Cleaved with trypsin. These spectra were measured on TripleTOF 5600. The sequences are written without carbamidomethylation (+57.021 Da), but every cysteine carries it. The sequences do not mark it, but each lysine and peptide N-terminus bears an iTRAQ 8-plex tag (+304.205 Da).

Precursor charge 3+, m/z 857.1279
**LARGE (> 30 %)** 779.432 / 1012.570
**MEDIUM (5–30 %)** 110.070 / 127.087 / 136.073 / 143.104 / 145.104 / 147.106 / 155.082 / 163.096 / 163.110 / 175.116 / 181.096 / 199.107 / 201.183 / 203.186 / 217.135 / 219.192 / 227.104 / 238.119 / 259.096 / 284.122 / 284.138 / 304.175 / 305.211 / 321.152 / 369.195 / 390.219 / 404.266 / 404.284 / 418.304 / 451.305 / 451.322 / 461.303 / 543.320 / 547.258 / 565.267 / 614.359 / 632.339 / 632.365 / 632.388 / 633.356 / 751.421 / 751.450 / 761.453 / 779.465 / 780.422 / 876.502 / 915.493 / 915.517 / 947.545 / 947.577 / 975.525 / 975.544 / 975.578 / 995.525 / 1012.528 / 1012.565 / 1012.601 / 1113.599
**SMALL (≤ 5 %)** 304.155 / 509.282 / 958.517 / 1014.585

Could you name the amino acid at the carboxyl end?
Arginine, R.

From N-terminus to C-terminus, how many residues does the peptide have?
It has 23 residues.

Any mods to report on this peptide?
The answer is no.

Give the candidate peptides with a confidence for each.
VGGNFPVPEGPTTPGPFAPGLTR
Estimated confidence: secure, 99%
Lower-ranked matches: n/a

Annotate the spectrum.
y_1 = 175.116, int(PEG) = 284.122, whole tag = 305.211, b_1 = 404.284, b_2 = 461.303, y_5 = 543.320, y_6 = 614.359, b_4 = 632.365, b_5 = 779.432, b_6 = 876.502, y_9 = 915.517, b_7-NH3 = 958.517, b_7 = 975.544, y_10-NH3 = 995.525, y_10 = 1012.565, y_11 = 1113.599